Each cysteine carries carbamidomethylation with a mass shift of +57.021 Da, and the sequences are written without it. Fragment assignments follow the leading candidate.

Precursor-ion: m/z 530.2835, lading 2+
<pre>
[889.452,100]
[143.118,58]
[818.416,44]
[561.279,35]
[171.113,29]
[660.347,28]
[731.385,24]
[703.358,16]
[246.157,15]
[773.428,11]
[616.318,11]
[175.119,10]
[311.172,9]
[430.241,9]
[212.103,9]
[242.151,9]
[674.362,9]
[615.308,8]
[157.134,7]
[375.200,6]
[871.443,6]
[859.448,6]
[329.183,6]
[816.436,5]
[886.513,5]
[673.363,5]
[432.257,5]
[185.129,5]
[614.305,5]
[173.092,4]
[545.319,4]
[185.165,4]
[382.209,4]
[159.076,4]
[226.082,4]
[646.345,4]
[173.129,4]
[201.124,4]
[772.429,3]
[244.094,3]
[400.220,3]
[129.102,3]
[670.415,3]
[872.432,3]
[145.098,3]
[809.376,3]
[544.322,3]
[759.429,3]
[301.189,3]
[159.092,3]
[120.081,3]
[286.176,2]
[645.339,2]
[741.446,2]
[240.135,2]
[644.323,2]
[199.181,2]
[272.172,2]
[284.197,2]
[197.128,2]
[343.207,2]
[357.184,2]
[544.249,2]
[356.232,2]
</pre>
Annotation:
175.119  y1 +R
246.157  y2 +A
375.200  y3 +E
561.279  y4 +W
660.347  y5 +V
731.385  y6 +A
818.416  y7 +S
889.452  y8 +A
171.113  b2 +AV
242.151  b3 +A
329.183  b4 +S
400.220  b5 +A
544.249  y4-NH3
871.443  y8-H2O
872.432  y8-NH3
311.172  b4-H2O
382.209  b5-H2O
143.118  a2
301.189  a4
159.076  AS internal
159.092  imm(W)
Putative IDs:
- AVASAVWEAR 99%
PTMs: none | Calculated monoisotopic mass: 1058.5509 Da | Matched intensity: 67% | Backbone bonds with an ion: 8 of 9 | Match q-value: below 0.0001 | Residues the ladder does not order: A1-V2
Likely also present: ENLSWSAPR/2 at m/z 530.27, with b2 244.094, y2 272.172, y3 343.207, y4 430.241, y5 616.318, y6 703.358, y7 816.436

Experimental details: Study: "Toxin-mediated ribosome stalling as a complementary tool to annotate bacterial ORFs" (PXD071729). The sample derives from Mycobacterium tuberculosis H37Rv. The proteins had been digested by trypsin. Mass spectrometer used: Orbitrap Eclipse.